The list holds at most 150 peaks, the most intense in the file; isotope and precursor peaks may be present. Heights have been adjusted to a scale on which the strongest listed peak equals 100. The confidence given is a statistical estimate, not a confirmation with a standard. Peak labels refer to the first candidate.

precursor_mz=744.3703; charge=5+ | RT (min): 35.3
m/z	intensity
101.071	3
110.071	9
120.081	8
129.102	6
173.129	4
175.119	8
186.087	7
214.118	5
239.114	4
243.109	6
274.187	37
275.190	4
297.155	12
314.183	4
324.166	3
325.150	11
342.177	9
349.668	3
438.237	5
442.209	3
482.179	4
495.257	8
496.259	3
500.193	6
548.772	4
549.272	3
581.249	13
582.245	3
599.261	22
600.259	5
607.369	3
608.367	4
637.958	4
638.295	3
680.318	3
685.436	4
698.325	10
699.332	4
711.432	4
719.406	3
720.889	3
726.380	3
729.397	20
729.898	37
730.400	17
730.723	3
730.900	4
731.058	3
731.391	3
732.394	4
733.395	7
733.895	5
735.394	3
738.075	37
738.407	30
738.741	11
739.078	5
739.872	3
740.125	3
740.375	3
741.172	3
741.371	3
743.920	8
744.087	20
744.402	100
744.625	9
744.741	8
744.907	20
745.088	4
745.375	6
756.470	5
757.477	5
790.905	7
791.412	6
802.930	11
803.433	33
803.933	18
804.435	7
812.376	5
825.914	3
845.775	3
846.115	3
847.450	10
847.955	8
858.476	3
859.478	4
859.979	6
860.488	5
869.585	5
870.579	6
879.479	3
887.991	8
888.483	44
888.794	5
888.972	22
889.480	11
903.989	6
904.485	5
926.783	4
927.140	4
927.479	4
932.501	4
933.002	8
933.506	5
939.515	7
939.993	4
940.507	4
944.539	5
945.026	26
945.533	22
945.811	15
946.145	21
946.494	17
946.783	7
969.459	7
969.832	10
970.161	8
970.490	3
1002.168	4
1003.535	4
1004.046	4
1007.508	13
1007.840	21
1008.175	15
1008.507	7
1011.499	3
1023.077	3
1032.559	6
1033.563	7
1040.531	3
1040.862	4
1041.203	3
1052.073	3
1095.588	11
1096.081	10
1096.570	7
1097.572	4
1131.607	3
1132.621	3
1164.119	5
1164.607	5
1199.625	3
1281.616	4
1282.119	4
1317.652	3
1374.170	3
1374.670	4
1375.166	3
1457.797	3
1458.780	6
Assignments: 274.187 is y2, 599.261 is b6, 1007.840 is y28+++ iso1, 946.145 is y26+++ iso1, 1008.175 is y28+++ iso2, 945.811 is y26+++, 581.249 is b6-H2O, 1007.508 is y28+++, 1095.588 is y19++, 1096.081 is y19++ iso1, 698.325 is b7, 847.450 is y14++, 110.071 is imm(H), 120.081 is imm(F), 175.119 is y1, 847.955 is y14++ iso1, 733.395 is y12++, 790.905 is y13++, 1008.507 is y28+++ iso3, 939.515 is y16++, 903.989 is y15++, 791.412 is y13++ iso1, 500.193 is b5, 733.895 is y12++ iso1, 1164.119 is y20++, 812.376 is b8, 904.485 is y15++ iso1, 600.259 is b6 iso1, 275.190 is y2 iso1, 732.394 is y6, 637.958 is b20+++, 239.114 is b2, 1004.046 is y17++ iso1, 1003.535 is y17++, 482.179 is b5-H2O, 1040.862 is y29+++ iso1, 699.332 is b7 iso1, 101.071 is imm(Q), 730.723 is y19+++, 846.115 is y22+++ iso1, 1041.203 is y29+++ iso2, 349.668 is b7++, 638.295 is b20+++ iso1, 1199.625 is y21++, 731.058 is y19+++ iso1, 1040.531 is y29+++, 680.318 is b7-H2O, 731.391 is y19+++ iso2, 845.775 is y22+++, 442.209 is b9++
Top hit: HTCASVVNAGDGAHAHPSQALLDSFTIREVFPDVR (very high)
PTMs: none | Monoisotopic mass: 3716.8118 Da | Matched intensity: 30% | Cleavages seen: 19 of 34 | Taxon: Akkermansia muciniphila
Probably co-isolated: QGGVLGIFPAGTVSSFSLAHKR, charge 3, m/z 743.75; its peaks: 186.087 is b2, 243.109 is b3, 342.177 is b4, 945.533 is y8, 1032.559 is y9

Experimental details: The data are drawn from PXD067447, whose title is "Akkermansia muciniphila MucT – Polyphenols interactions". The specimen is from Akkermansia muciniphila ATCC BAA-835. Conditions of this sample: strain: MucT (ATCC BAA-835); material: cells; medium: basal medium; treatment: vehicle control; time: 21 h. Protease: trypsin. Instrument: Orbitrap Exploris 480 (fragmentation by HCD).